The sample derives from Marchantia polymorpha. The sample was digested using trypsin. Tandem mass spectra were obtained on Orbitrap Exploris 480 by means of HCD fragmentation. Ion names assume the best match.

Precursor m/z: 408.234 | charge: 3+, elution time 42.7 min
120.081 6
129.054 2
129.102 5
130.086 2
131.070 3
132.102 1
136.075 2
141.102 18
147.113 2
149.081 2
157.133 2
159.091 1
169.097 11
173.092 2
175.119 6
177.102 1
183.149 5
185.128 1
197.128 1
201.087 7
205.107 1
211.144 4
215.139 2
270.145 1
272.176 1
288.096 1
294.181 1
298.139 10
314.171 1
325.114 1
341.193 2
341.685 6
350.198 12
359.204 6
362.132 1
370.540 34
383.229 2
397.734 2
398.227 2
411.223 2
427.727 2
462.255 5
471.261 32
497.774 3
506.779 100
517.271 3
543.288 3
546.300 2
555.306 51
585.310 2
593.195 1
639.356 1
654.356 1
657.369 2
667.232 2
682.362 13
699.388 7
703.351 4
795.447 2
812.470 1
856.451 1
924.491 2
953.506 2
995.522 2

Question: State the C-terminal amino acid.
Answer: Arginine, symbol R.

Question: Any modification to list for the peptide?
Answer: None.

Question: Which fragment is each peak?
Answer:
y1 +R: 175.119
y3 +PS: 359.204
y6 +PSR: 699.388
y6²⁺: 350.198
y7 +L: 812.470
y8²⁺ +E: 471.261
y9²⁺ +A: 506.779
y10²⁺ +P: 555.306
y10³⁺: 370.540
b2 +LP: 211.144
b4 +AE: 411.223
y3-H2O: 341.193
y5-NH3: 585.310
y6-NH3: 682.362
y6-NH3²⁺: 341.685
y7-NH3: 795.447
y7-H2O²⁺: 397.734
y7-NH3²⁺: 398.227
y8-NH3: 924.491
y8-H2O²⁺: 462.255
y9-NH3: 995.522
y9-H2O²⁺: 497.774
y10-H2O²⁺: 546.300
a2: 183.149
a4: 383.229
internal PA-CO: 141.102
internal PA: 169.097
internal AE-CO: 173.092
internal AE: 201.087
internal PAE: 298.139
internal AEL: 314.171

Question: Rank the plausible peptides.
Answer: LPAELPSRPSR
How sure: confident